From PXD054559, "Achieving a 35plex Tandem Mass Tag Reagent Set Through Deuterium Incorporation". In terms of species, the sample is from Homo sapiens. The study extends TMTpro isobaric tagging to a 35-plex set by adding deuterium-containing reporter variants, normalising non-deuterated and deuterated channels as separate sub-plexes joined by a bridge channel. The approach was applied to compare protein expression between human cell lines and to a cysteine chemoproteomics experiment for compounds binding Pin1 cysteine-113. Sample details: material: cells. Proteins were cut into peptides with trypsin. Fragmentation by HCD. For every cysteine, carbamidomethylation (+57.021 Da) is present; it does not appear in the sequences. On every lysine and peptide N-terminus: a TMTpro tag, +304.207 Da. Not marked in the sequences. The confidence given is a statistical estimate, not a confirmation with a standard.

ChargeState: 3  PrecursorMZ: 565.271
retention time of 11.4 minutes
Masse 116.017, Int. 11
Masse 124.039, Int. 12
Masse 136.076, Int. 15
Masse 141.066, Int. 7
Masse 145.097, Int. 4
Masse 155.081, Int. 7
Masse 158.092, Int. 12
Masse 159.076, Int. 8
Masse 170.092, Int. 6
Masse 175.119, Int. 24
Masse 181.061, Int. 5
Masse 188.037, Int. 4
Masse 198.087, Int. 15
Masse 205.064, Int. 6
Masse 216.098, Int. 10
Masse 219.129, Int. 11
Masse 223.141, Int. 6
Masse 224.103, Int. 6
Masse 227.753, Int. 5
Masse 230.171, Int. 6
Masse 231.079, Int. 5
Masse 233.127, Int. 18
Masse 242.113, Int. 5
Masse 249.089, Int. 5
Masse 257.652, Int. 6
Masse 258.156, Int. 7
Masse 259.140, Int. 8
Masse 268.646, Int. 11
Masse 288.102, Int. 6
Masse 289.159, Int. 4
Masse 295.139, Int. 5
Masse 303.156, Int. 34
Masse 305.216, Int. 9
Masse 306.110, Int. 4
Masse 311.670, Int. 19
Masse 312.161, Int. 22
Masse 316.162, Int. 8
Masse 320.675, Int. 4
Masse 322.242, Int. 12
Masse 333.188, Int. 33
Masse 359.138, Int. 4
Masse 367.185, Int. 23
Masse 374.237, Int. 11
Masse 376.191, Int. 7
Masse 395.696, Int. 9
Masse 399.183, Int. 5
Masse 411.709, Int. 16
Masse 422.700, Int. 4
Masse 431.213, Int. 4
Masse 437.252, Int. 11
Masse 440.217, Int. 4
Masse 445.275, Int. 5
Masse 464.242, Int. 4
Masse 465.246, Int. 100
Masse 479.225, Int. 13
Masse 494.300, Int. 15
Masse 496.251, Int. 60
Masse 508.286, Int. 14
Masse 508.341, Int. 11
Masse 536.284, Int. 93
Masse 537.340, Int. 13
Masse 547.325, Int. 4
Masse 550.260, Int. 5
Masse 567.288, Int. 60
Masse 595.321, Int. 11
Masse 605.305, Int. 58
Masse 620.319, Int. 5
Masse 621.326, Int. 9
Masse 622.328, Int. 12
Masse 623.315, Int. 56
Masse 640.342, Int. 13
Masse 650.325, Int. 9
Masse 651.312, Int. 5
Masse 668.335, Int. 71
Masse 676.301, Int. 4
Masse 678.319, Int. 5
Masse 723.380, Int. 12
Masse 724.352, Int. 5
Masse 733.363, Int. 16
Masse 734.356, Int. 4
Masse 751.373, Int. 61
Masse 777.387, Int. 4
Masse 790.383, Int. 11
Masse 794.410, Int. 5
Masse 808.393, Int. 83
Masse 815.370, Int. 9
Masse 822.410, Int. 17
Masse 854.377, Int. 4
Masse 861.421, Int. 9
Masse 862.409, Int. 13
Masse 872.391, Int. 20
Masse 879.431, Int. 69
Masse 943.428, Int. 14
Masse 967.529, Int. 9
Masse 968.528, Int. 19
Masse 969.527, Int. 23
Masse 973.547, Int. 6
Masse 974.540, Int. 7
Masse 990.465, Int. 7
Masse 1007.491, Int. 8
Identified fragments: y1 +R at 175.119 | y3 +GT at 333.188 | y4 +Y at 496.251 | y5 +A at 567.288 | y6 +T at 668.335 | y7 +M(ox) at 815.370 | y8 +G at 872.391 | y9 +A at 943.428 | b1 +C at 465.246 | b2 +A at 536.284 | b3 +S at 623.315 | b4 +Q at 751.373 | b5 +A at 822.410 | b6 +G at 879.431 | y1-NH3 at 158.092 | y2-H2O at 258.156 | y2-NH3 at 259.140 | y3-NH3 at 316.162 | y4-NH3 at 479.225 | y5-NH3 at 550.260 | y6-H2O at 650.325 | y6-NH3 at 651.312 | y7-H2O++ at 399.183 | y8-CH4SO at 808.393 | y8-H2O at 854.377 | y10-CH4SO at 1007.491 | b3-H2O at 605.305 | b4-H2O at 733.363 | b6-H2O at 861.421 | b6-NH3 at 862.409 | a1 at 437.252 | a2 at 508.286 | a3 at 595.321 | a4 at 723.380 | a5 at 794.410 | int(AS-H2O) at 141.066 | int(AS) at 159.076 | int(SQ-H2O) at 198.087 | int(GM(ox)) at 205.064 | int(SQ) at 216.098 | int(M(ox)T-H2O) at 231.079 | int(M(ox)T) at 249.089 | int(GM(ox)T-H2O) at 288.102 | int(GM(ox)T) at 306.110 | Y immonium at 136.076 | whole tag at 305.216
Rank 1: CASQAGM(ox)TAYGTR (99%)
Calculated mass: 1692.7884 Da; Bonds covered: 11 of 12; Source protein: Calponin-3 (CNN3, Q15417); Protein positions: 173-185; Organism: Homo sapiens; Stretches of unproven order: G11-T12